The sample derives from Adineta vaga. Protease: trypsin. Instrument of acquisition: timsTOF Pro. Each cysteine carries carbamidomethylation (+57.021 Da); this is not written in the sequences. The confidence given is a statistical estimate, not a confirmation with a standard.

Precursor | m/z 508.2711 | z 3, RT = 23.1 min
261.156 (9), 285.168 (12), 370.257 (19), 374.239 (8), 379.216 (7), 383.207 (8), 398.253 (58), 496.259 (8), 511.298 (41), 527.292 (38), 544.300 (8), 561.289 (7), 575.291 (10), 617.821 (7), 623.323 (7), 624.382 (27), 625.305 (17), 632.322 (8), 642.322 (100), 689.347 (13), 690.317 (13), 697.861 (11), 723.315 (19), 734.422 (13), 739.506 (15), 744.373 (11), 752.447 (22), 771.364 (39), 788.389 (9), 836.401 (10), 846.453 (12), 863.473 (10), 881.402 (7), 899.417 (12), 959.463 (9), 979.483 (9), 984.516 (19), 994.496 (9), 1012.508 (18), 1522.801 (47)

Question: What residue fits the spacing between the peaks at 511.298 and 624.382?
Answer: The match is leucine or isoleucine (L/I): gap 113.084, residue mass 113.084.

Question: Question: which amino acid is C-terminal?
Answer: Lysine, i.e. K.

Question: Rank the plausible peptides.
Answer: {"RAGLEDEQLHLNK": "99%"}

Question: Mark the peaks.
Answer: 261.16 = y2 | 285.17 = b3 | 370.26 = a4 | 374.24 = y3 | 398.25 = b4 | 511.30 = y4 | 527.29 = b5 | 575.29 = b10(2+) | 623.32 = b11-17(2+) | 624.38 = y5 | 625.31 = b6-17 | 642.32 = b6 | 752.45 = y6 | 771.36 = b7 | 863.47 = y7-18 | 881.40 = b8-18 | 899.42 = b8 | 979.48 = y8-17 | 984.52 = a9 | 994.50 = b9-18 | 1012.51 = b9 | 1522.80 = precursor

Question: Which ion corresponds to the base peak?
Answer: The signal at m/z 642.322 is annotated b6: the first 6 residues (RAGLED), charge 1+.

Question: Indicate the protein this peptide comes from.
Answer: Dynein heavy chain, cytoplasmic (EDS130_LOCUS21755, A0A814RNX3, Adineta ricciae), residues 3205 to 3217; the same sequence is also encoded elsewhere (other genes: 7).

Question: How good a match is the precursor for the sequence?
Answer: A theoretical m/z of 508.2706 puts the error at +1.0 ppm.